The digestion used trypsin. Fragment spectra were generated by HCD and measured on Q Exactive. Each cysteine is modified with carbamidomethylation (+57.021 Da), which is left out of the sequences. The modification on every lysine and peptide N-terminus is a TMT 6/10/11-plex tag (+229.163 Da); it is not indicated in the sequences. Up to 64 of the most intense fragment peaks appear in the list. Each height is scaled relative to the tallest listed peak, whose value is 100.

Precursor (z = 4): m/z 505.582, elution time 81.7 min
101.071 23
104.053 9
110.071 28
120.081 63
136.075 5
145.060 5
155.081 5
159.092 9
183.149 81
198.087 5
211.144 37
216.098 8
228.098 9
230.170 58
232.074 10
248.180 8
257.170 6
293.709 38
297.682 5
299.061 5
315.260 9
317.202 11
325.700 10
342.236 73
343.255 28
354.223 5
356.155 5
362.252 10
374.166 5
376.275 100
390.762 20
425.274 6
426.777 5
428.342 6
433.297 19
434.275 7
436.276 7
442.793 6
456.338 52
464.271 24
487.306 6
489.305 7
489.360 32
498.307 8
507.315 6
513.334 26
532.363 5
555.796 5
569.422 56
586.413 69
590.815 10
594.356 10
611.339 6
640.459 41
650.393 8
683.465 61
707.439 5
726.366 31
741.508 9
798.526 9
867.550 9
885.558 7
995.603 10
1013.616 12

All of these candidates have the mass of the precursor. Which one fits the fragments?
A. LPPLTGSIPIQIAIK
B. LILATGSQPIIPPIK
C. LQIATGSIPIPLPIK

B. Matched b and y ions stand at 3 for A, 14 for B and 6 for C.

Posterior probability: 0.99
Identified fragments:
| m/z | ion |
|---|---|
| 101.071 | immonium Q |
| 145.060 | GS internal |
| 183.149 | PI-CO internal |
| 198.087 | SQ-H2O internal |
| 211.144 | PI internal |
| 216.098 | SQ internal |
| 230.170 | tag ion |
| 293.709 | y3^2 |
| 315.260 | a1 |
| 342.236 | y4^2 |
| 343.255 | b1 |
| 374.166 | TGSQ internal |
| 376.275 | y1 |
| 428.342 | a2 |
| 456.338 | b2 |
| 489.360 | y2 |
| 569.422 | b3 |
| 586.413 | y3 |
| 640.459 | b4 |
| 683.465 | y4 |
| 741.508 | b5 |
| 798.526 | b6 |
| 867.550 | b7-H2O |
| 885.558 | b7 |
| 995.603 | b8-H2O |
| 1013.616 | b8 |